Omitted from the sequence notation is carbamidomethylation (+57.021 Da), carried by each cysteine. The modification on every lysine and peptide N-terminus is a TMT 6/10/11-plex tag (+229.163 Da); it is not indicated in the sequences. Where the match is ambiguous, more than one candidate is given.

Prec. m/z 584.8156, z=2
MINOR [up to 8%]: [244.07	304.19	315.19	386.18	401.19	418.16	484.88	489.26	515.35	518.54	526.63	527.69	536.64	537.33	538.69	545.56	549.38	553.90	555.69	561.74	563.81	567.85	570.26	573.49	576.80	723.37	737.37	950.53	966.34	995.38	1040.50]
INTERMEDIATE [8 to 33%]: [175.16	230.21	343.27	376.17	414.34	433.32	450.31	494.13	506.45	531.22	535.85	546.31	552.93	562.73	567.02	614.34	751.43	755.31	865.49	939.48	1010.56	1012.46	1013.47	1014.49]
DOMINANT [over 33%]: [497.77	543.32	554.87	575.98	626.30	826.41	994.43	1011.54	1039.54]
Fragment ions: 175.16 -> y1 +R | 304.19 -> y2 +E | 418.16 -> y3 +N | 626.30 -> y5 +AH | 755.31 -> y6 +E | 826.41 -> y7 +A | 343.27 -> b1 +L | 414.34 -> b2 +A | 543.32 -> b3 +E | 614.34 -> b4 +A | 751.43 -> b5 +H | 376.17 -> b5^2 | 865.49 -> b6 +N | 433.32 -> b6^2 | 994.43 -> b7 +E | 497.77 -> b7^2 | 401.19 -> y3-NH3 | 537.33 -> y4-H2O | 737.37 -> y6-H2O | 315.19 -> a1 | 515.35 -> a3 | 723.37 -> a5 | 575.98 -> parent-H2O^2 | 995.38 -> b7 13C
Putative peptide: LAEAHNER, confident, 99%
Precursor mass error: -2.8 ppm | Protein match: O-phosphoseryl-tRNA(Sec) selenium transferase (Sepsecs, A6IJH3) | Location: 355-362

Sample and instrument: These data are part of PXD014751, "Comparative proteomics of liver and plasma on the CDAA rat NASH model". The sample under study is from Rattus norvegicus. Sample details: strain: Han Wistar (RjHan:WI); time: 12 weeks on diet; diet: CDAA and CSAA animals mixed in one TMT plex. Protease: trypsin. Acquisition: CID on Orbitrap Fusion Lumos. Low-resolution MS/MS; allow 0.5 m/z on fragment masses.